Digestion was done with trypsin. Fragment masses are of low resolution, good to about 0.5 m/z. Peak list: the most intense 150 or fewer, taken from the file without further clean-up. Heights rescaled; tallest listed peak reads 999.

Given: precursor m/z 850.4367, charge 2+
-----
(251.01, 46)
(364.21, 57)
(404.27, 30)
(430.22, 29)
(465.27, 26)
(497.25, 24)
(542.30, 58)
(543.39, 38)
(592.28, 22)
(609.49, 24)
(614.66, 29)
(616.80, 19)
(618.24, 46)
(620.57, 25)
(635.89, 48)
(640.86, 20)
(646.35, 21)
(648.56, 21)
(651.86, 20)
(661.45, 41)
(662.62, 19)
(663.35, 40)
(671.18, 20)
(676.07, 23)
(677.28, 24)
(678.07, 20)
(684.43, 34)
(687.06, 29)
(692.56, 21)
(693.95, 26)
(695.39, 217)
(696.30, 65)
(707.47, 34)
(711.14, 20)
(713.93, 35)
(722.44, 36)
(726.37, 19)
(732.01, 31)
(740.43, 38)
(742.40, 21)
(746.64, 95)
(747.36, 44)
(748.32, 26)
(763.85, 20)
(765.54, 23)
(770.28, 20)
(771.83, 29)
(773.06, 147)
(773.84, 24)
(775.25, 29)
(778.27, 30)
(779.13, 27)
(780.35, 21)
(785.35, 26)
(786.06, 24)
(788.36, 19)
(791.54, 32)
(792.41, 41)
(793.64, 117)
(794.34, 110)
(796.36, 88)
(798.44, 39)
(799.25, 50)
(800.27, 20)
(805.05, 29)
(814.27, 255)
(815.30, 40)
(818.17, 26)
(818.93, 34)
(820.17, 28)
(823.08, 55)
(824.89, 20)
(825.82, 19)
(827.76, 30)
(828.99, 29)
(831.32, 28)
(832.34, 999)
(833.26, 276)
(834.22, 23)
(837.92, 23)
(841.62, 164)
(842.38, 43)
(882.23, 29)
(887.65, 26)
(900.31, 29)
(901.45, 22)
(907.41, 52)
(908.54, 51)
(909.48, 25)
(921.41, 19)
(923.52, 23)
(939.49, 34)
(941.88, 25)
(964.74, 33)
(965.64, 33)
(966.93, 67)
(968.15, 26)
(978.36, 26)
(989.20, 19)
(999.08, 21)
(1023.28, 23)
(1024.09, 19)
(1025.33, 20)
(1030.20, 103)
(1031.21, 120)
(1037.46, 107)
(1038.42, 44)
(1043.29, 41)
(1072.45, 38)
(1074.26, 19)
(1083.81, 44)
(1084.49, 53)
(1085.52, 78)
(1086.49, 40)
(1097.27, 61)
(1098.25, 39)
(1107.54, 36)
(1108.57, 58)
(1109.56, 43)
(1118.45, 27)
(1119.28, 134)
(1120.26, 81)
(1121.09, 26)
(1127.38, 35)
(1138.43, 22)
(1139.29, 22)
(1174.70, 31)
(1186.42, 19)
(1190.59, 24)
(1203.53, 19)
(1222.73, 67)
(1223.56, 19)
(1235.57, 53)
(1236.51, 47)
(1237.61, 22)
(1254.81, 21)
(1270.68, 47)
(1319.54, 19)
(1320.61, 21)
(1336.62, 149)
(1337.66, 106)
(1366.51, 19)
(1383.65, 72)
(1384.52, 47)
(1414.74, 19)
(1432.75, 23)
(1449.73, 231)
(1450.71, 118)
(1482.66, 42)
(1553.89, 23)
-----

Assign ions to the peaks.
y4 at 430.22; y6 at 722.44; y9 at 1037.46; y10 at 1108.57; y12 at 1336.62; y13 at 1449.73; y14 2+ at 794.34; b3 at 364.21; b5 at 592.28; b6 at 663.35; b7 at 792.41; b8 at 907.41; b9 at 978.36; b10 at 1107.54; b12 at 1383.65; b13 at 1482.66; b6-NH3 at 646.35; p-H2O 2+ at 841.62; y9 isotope at 1038.42; y10 isotope at 1109.56; y12 isotope at 1337.66; b12 isotope at 1384.52; y13 isotope at 1450.71

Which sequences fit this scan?
LHLNNAEDAEYIVAK 99%